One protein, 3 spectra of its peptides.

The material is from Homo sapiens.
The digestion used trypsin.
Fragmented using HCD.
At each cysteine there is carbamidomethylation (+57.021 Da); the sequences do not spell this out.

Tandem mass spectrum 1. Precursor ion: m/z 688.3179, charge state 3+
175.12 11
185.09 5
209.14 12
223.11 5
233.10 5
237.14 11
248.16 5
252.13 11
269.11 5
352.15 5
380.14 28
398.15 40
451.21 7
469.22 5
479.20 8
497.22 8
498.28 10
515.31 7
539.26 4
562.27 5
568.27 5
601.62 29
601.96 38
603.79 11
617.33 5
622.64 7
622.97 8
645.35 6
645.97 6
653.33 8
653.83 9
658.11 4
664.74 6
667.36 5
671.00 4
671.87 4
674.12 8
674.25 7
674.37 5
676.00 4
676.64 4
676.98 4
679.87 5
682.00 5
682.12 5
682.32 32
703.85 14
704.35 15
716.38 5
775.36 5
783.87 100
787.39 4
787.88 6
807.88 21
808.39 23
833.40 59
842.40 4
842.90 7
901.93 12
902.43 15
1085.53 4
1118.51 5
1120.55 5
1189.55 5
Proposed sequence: EMHVCTVAGCNAAFPSRR
Est. probability: 99%
Alternatives: none
Annotated peaks: 175.12 y1, 185.09 internal PS, 209.14 internal HV-28, 233.10 a2, 237.14 internal HV, 269.11 internal MH, 380.14 b3-18, 398.15 b3, 469.22 a4, 479.20 b4-18, 497.22 b4, 498.28 y4-17, 515.31 y4, 568.27 y10^2, 601.62 y16^3, 601.96 y16^3 M+1, 603.79 y11^2, 645.35 y5-17, 653.33 y12^2, 653.83 y12^2 M+1, 682.32 precursor-18^3, 703.85 y13^2, 704.35 y13^2 M+1, 716.38 y6-17, 783.87 y14^2, 833.40 y15^2, 901.93 y16^2, 902.43 y16^2 M+1, 1118.51 y10-17, 1189.55 y11-17

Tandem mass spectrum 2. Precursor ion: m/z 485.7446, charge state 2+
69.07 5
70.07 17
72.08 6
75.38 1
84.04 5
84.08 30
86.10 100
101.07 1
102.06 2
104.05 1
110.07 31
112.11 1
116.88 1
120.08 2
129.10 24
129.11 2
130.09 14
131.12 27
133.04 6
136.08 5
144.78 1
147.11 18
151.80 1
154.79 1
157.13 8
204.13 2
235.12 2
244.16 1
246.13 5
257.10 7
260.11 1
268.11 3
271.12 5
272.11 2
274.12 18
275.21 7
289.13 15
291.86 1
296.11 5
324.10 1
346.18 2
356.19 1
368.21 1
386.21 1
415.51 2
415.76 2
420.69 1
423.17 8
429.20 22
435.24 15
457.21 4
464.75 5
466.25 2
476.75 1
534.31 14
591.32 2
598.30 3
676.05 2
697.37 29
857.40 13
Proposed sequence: ICYVCKK
Est. probability: 99%
Alternatives: none
Annotated peaks: 72.08 Imm-V, 84.08 Imm-K-17, 86.10 Imm-L/I, 129.10 y1-18, 130.09 y1-17, 133.04 Imm-C(cam), 136.08 Imm-Y, 147.11 y1, 246.13 a2, 260.11 internal VC, 274.12 b2, 275.21 y2, 289.13 internal CK, 296.11 internal CY-28, 324.10 internal CY, 420.69 y6-17^2, 423.17 internal CYV, 429.20 y6^2, 435.24 y3, 534.31 y4, 697.37 y5, 857.40 y6

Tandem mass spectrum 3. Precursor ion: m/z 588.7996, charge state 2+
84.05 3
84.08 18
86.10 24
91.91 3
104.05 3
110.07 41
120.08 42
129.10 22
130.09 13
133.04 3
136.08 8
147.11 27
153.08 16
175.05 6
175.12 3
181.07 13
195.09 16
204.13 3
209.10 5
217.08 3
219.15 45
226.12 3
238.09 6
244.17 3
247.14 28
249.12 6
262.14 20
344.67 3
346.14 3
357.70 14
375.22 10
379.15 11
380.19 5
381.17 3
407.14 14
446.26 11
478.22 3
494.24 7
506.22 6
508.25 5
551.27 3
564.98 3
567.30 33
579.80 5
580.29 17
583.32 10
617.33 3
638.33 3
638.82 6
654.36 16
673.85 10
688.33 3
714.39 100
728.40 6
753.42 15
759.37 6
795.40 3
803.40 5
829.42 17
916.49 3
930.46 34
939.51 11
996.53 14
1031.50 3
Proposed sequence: (carb)-HGWVAHALDK
Est. probability: 99%
Alternatives: none
Annotated peaks: 84.08 Imm-K-17, 86.10 Imm-L/I, 110.07 Imm-H, 129.10 y1-18, 130.09 y1-17, 147.11 y1, 153.08 a1, 181.07 b1, 238.09 b2, 262.14 y2, 375.22 y3, 446.26 y4, 579.80 precursor-18^2, 580.29 precursor-17^2, 583.32 y5, 654.36 y6, 753.42 y7, 939.51 y8, 996.53 y9

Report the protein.
Zinc finger protein basonuclin-2 (BNC2, Q6ZN30).

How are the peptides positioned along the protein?
HGWVAHALDK (139-148), ICYVCKK (834-840), EMHVCTVAGCNAAFPSRR (859-876).

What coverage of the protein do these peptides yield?
The peptides cover 35 of the 1099 residues, i.e. 3%.